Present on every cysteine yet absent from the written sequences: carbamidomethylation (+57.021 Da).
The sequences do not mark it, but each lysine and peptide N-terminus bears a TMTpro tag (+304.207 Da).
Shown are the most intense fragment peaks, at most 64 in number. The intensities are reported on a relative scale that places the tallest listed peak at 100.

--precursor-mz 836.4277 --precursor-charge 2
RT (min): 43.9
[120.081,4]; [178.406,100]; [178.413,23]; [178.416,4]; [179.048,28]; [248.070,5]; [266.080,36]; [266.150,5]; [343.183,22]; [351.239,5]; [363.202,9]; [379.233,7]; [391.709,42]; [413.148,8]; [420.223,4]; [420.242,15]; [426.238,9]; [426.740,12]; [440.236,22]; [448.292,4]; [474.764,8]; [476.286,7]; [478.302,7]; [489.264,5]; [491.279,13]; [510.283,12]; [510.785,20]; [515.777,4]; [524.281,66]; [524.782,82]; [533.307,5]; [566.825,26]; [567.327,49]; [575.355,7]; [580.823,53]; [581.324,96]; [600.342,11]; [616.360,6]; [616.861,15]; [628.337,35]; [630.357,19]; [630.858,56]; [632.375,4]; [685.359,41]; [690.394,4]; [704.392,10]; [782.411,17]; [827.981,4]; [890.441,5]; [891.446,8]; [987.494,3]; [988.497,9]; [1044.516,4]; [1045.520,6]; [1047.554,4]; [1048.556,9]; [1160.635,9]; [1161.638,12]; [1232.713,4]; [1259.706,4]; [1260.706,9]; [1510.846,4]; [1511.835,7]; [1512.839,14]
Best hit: DAHGPPPALVFSC
Confidence: confident
Modified residues: only the fixed ones | Molecular formula: C69[13C]7H115N17[15N]2O21S | Theoretical neutral mass: 1670.8411 Da | Explained intensity: 45% | Bond coverage: 11 of 12 | From protein: Paladin (PALD1, Q9ULE6) | Protein positions: 300-312 | Taxon: Homo sapiens | Precursor neutral mass: 1670.841 Da | Cleavage: one end was not made by the enzyme
Explained peaks: 179.048 is y1, 266.080 is y2, 413.148 is y3, 890.441 is y8, 987.494 is y9, 1044.516 is y10, 420.242 is b1, 491.279 is b2, 628.337 is b3, 685.359 is b4, 782.411 is b5, 440.236 is b6^2, 1047.554 is b8, 524.281 is b8^2, 1160.635 is b9, 580.823 is b9^2, 1259.706 is b10, 630.357 is b10^2, 248.070 is y2-18, 600.342 is a3, 266.150 is internal PPA, 363.202 is internal PPPA, 379.233 is internal PPAL, 476.286 is internal PPPAL, 478.302 is internal PPALV, 575.355 is internal PPPALV, 120.081 is imm F, 524.782 is b8^2 M+1

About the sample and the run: The sample derives from Homo sapiens. The sample: strain: HCT116; material: cell lysate; extract: soluble fraction after 48-58 °C heat gradient; multiplexed treatments: water control, O-acetyl-ADP-ribose, ADP-ribose, nicotinamide, NAD, AMP (1 mM each). The digest was prepared with trypsin. Acquisition: HCD on Orbitrap Fusion Lumos.